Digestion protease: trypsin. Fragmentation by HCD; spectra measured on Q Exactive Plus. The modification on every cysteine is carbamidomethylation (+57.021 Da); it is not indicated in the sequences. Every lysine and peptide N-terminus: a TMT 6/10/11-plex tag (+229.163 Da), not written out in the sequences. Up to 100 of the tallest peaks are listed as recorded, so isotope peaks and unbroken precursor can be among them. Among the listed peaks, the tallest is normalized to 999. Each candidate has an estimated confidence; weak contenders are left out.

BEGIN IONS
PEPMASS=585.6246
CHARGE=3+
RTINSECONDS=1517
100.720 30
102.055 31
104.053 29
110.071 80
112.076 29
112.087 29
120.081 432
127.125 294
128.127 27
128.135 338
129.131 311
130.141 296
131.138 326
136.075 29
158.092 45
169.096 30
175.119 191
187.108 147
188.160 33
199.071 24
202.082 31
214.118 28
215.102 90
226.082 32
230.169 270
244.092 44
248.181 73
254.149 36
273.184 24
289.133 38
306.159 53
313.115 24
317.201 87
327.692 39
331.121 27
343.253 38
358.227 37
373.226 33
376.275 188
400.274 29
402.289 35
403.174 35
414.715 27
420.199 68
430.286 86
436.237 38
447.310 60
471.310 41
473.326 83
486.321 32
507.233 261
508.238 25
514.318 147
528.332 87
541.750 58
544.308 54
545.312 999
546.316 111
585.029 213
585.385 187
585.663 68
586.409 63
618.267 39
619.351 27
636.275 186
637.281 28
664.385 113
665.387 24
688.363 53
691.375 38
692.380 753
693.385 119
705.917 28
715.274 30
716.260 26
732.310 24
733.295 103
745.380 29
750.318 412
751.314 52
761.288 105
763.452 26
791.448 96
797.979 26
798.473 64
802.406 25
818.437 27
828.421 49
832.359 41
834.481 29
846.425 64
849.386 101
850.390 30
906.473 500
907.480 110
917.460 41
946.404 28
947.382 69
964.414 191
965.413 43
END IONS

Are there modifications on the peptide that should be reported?
No modification to report.

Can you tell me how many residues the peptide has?
Length: 13 residues.

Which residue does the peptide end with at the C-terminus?
R, arginine.

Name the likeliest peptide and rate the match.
{"SIDFVDVNESNMR": "99%"}

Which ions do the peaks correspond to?
545.312 b3, 692.380 b4, 906.473 b6, 120.081 imm. F, 750.318 y6, 128.135 reporter, 131.138 reporter, 129.131 reporter, 130.141 reporter, 127.125 reporter, 230.169 cleaved tag, 507.233 y4, 175.119 y1, 964.414 y8, 636.275 y5, 187.108 int. VD-CO, 693.385 b4 13C, 664.385 a4, 546.316 b3 13C, 907.480 b6 13C, 733.295 y6-NH3, 849.386 y7, 791.448 b5, 215.102 int. VD, 317.201 b1, 430.286 b2, 947.382 y8-NH3, 420.199 y3, 306.159 y2, 158.092 y1-NH3, 244.092 int. NE, 965.413 y8 13C, 832.359 y7-NH3, 618.267 y5-H2O, 289.133 y2-NH3, 403.174 y3-NH3, 402.289 a2, 226.082 int. NE-H2O, 202.082 int. SN, 102.055 imm. E, 850.390 y7 13C, 112.087 imm. R-NH3, 104.053 imm. M, 637.281 y5 13C, 946.404 y8-H2O, 214.118 int. VN, 128.127 reporter, 763.452 a5, 508.238 y4 13C, 732.310 y6-H2O, 665.387 a4 13C

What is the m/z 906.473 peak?
The ion b6 accounts for m/z 906.473: the first 6 residues (SIDFVD), charge 1+.